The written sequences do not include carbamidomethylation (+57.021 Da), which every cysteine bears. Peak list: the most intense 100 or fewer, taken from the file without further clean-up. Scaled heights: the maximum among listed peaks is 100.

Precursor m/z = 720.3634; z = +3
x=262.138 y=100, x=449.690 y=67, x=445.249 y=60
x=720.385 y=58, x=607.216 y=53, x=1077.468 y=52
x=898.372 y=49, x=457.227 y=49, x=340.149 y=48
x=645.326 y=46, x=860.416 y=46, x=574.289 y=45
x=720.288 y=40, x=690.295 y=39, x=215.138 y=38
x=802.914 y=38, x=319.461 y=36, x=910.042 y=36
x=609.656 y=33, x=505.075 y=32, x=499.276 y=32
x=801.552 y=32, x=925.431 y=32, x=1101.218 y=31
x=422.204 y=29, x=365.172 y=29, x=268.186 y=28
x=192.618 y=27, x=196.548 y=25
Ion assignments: y4 445.249, y5 +E 574.289, y6 +A 645.326, y8 +TN 860.416, y10 +GC 1077.468, b4 457.227, y8-NH3++ 422.204, b3-H2O 340.149, a2 215.138
Putative peptide: EIDVLSQIALGCTNAEAAQR (prob. 90%)
Formula: C89H151N27O33S | Calculated mass: 2158.0688 Da | Precursor mass error: -0.2 ppm | Matched intensity: 34% | Backbone bonds with an ion: 6 of 19 | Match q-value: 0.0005 | Neutral mass: 2158.068 Da | Order taken from the database: E1-V4, L5-L10, G11-C12, T13-N14, A17-R20

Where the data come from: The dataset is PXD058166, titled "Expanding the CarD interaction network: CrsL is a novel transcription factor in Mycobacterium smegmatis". The sample was prepared from Mycolicibacterium smegmatis. Sample conditions: material: cells; genotype: CarD-FLAG; treatment: anhydrotetracycline induction; dose: 1 ng/mL anhydrotetracycline; time: stationary phase (24 h); medium: Middlebrook 7H9 with 0.2% glycerol and 0.05% Tween 80; extract: anti-FLAG immunoprecipitation eluate. Proteolytic enzyme: trypsin. Fragmentation was carried out by HCD, with Orbitrap Fusion Lumos as the instrument.